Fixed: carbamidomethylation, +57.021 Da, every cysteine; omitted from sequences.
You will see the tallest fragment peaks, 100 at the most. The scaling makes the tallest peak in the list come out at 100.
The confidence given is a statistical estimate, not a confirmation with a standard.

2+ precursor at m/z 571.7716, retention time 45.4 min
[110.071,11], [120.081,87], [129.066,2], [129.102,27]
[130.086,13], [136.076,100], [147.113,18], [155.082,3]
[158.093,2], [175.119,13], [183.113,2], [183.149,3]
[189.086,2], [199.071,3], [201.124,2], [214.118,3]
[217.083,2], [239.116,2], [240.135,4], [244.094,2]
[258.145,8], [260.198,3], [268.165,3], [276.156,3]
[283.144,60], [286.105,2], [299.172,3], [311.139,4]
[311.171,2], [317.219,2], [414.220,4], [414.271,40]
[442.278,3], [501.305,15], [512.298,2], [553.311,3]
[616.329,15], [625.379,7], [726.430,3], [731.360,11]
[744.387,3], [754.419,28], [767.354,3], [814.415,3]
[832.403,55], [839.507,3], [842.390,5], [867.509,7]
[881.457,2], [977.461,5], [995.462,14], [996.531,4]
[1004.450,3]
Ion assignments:
147.113	y1
260.198	y2
317.219	y3
414.271	y4
501.305	y5
616.329	y6
731.360	y7
832.403	y8
995.462	y9
311.139	b2
129.102	y1-18
130.086	y1-17
977.461	y9-18
283.144	a2
155.082	int PG
189.086	int TD-28
199.071	int TD-18
217.083	int TD
268.165	int PGL
120.081	imm(F)
136.076	imm(Y)
Peptide candidates:
- FYTDDSPGLK (prob. 0.99)
PTMs: none; Chemical formula: C52H75N11O18; Calculated mass: 1141.5292 Da; Error: -0.4 ppm; Stretches of unproven order: none

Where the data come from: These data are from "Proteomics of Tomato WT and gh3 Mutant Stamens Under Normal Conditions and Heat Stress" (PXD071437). The biological source of the sample is Solanum lycopersicum. Recorded for this sample: strain: Micro-Tom; material: stamens from 10 mm floral buds. Digestion was done with trypsin. Acquisition was done on Q Exactive.